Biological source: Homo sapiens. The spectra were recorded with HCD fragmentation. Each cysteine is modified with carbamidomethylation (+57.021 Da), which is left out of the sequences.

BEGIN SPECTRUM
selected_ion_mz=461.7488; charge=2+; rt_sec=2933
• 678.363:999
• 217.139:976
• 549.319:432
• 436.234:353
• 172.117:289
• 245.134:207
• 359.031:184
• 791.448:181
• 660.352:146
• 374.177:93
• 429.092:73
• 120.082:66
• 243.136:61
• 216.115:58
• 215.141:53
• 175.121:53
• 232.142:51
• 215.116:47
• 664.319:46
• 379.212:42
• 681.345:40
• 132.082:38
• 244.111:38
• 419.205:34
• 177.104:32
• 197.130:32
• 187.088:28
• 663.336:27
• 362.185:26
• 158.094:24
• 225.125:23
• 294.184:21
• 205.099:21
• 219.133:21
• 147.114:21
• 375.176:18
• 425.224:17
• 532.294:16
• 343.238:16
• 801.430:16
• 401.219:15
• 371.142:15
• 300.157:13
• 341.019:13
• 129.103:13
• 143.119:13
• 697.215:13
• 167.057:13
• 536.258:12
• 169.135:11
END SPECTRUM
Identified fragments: 175.121 -> y1 +R | 232.142 -> y2 +G | 379.212 -> y3 +F | 436.234 -> y4 +G | 549.319 -> y5 +L | 678.363 -> y6 +E | 791.448 -> y7 +I | 245.134 -> b2 +MI | 374.177 -> b3 +E | 158.094 -> y1-NH3 | 215.116 -> y2-NH3 | 362.185 -> y3-NH3 | 419.205 -> y4-NH3 | 532.294 -> y5-NH3 | 660.352 -> y6-H2O | 217.139 -> a2 | 177.104 -> internal GF-CO | 205.099 -> internal GF | 215.141 -> internal IE-CO | 225.125 -> internal IE-H2O | 243.136 -> internal IE | 300.157 -> internal ELG | 120.082 -> F immonium
Candidate sequences:
1. MIELGFGR | 99%
Formula: C41H67N11O11S | Monoisotopic mass: 921.4742 Da | Precursor error: +9.6 ppm | Share of listed intensity explained: 78% | Cleavages seen: 7 of 7 | Organism: Homo sapiens | Stretches of unproven order: none